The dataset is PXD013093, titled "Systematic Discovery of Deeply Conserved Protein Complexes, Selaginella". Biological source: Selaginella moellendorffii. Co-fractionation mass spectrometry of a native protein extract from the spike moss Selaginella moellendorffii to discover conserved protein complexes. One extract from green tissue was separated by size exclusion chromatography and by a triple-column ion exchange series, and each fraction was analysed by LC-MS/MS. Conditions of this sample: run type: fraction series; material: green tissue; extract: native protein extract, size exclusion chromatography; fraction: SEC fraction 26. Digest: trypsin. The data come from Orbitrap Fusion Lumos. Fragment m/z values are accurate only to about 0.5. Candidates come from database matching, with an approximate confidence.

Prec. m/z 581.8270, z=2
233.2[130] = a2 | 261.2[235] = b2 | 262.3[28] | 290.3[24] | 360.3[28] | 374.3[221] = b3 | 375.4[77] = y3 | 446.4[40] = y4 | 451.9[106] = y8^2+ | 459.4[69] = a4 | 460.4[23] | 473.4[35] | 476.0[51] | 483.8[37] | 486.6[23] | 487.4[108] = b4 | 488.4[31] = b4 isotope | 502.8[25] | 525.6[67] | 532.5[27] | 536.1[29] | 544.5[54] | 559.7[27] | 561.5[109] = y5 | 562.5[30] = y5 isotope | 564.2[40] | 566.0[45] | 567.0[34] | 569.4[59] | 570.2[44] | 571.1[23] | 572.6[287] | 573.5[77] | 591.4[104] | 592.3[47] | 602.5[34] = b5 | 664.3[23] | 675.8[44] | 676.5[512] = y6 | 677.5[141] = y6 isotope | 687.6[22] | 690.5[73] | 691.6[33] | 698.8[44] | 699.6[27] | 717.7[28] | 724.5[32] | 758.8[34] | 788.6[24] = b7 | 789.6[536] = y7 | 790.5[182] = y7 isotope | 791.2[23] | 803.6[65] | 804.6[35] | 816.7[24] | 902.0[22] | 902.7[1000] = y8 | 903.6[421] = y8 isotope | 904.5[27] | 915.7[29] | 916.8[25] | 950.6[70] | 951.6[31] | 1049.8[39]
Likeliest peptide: IFLIDDATVR
Certainty: almost certain
Lower-ranked matches: n/a
Mods: none | Formula: C53H87N13O16 | Calculated monoisotopic mass: 1161.6394 Da | Precursor mass error: +0.1 ppm | Backbone bonds with an ion: 6 of 9 | Residues the ladder does not order: I1-F2, T8-R10